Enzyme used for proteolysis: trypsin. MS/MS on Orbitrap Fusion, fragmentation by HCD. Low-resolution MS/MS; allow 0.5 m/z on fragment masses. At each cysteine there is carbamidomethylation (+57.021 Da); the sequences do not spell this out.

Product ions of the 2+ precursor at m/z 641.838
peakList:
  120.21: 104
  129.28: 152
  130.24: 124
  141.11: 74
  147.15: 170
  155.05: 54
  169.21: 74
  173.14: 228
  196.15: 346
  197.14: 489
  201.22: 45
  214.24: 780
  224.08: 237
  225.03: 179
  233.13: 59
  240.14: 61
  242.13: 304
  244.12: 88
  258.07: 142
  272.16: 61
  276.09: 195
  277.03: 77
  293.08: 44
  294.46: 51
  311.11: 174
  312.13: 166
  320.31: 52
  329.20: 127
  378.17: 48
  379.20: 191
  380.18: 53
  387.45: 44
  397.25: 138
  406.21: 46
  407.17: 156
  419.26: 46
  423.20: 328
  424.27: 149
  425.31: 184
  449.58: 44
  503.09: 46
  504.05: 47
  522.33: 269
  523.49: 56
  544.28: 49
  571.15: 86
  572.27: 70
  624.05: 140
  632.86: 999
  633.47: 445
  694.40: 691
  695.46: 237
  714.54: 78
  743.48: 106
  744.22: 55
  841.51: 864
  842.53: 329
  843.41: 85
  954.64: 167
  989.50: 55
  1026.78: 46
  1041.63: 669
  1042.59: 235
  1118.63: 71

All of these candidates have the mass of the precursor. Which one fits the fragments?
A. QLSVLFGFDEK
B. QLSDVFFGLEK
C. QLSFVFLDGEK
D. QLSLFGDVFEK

Answer: D

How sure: 0.99
Annotated peaks: 147.15 (y(1)), 276.09 (y(2)), 423.20 (y(3)), 522.33 (y(4)), 694.40 (y(6)), 841.51 (y(7)), 954.64 (y(8)), 1041.63 (y(9)), 242.13 (b(2)), 329.20 (b(3)), 129.28 (y(1)-H2O), 258.07 (y(2)-H2O), 406.21 (y(3)-NH3), 224.08 (b(2)-H2O), 311.11 (b(3)-H2O), 425.31 (b(4)-NH3), 743.48 (b(7)-H2O), 989.50 (b(9)-H2O), 1118.63 (b(10)-H2O), 214.24 (a(2)), 632.86 (parent-H2O++), 120.21 (imm. F), 523.49 (y(4) isotope), 695.46 (y(6) isotope), 842.53 (y(7) isotope), 1042.59 (y(9) isotope)